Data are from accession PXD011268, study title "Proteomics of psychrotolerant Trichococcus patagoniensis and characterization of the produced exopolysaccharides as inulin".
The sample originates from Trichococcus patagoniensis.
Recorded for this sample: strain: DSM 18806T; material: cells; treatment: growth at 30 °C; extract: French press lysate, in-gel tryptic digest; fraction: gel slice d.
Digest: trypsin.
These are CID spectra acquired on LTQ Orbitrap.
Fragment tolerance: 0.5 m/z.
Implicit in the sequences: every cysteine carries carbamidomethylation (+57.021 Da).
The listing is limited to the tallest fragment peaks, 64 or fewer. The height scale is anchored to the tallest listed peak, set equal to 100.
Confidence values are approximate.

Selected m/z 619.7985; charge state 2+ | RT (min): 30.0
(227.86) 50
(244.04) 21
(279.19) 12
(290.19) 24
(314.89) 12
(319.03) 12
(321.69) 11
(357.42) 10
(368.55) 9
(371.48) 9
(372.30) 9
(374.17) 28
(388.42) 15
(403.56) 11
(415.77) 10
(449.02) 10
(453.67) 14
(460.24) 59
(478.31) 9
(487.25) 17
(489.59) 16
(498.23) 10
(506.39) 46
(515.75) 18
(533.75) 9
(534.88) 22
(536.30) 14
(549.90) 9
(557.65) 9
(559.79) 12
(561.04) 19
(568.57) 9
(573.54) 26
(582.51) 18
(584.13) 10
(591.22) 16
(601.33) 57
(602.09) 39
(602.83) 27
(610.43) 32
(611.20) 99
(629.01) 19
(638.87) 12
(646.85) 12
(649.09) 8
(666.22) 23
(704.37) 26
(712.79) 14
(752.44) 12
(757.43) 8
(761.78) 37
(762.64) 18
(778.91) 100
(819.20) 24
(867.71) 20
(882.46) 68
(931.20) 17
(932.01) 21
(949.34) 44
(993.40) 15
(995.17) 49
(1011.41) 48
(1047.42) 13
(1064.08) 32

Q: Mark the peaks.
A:
| m/z | ion |
|---|---|
| 290.19 | y2 +DR |
| 460.24 | y4 +GL |
| 704.37 | y6 +ML |
| 995.17 | y8 +QY |
| 498.23 | y8++ |
| 244.04 | b2 +NE |
| 372.30 | b3 +Q |
| 666.22 | b5 +YM |
| 949.34 | b8 +LGL |
| 819.20 | b7-NH3 |
| 1047.42 | b9-NH3 |
| 611.20 | prec-H2O++ |

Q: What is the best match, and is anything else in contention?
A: NEQYMLGLDR, 0.99

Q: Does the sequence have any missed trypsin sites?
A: Count: 0.

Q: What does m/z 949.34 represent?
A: m/z 949.34 is identified as b8, representing the first 8 residues (NEQYMLGL), charge 1+.